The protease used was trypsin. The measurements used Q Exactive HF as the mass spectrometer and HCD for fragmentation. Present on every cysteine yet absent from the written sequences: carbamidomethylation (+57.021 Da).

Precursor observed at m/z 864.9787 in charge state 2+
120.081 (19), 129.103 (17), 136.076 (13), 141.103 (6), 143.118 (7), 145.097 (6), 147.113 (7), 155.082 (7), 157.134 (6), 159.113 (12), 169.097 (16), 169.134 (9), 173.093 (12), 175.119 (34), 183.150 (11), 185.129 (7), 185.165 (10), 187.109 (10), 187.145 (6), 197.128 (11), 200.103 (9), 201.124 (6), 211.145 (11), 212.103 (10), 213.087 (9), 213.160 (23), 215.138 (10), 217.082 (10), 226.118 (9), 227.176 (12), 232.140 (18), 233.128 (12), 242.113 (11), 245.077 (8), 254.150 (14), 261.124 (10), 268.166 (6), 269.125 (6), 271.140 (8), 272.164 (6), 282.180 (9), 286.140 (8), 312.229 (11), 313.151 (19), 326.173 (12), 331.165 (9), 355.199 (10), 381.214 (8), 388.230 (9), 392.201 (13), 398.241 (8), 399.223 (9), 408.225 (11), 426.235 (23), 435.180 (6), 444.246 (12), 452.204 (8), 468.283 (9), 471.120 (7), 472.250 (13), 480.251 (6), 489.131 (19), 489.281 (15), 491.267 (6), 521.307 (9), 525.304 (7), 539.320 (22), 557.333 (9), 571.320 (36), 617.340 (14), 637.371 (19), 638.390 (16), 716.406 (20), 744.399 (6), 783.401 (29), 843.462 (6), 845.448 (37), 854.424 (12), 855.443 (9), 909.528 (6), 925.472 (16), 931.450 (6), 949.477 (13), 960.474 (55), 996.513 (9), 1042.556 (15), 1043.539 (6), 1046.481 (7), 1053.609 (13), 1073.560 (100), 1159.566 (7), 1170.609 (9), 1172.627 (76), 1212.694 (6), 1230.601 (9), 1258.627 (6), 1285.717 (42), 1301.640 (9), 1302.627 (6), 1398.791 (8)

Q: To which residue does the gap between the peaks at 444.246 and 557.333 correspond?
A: The spacing of 113.087 matches leucine or isoleucine (L/I), whose residue mass is 113.084.

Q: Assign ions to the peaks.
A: 175.119: y1; 232.140: y2; 388.230: y4; 489.281: y5; 617.340: y6; 716.406: y7; 845.448: y8; 960.474: y9; 1073.560: y10; 1172.627: y11; 1285.717: y12; 1398.791: y13; 173.093: b2; 331.165: b4; 444.246: b5; 557.333: b6; 472.250: y5-NH3; 155.082: b2-H2O; 212.103: b3-H2O; 313.151: b4-H2O; 426.235: b5-H2O; 539.320: b6-H2O; 638.390: b7-H2O; 145.097: a2; 185.165: internal-LV-CO; 187.145: internal-TL-CO; 197.128: internal-TL-H2O; 213.160: internal-LV; 215.138: internal-TL; 217.082: internal-DE-CO; 227.176: internal-LL; 245.077: internal-DE

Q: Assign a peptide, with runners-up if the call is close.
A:
* ATGTLLVLDEVQTGVGR (0.99)
Likely co-fragmented peptide: APLFAALDDEQAAELR (2+), giving 169.097: b2; 282.180: b3; 571.320: b6; 931.450: y8; 1046.481: y9; 1159.566: y10; 1230.601: y11; 1301.640: y12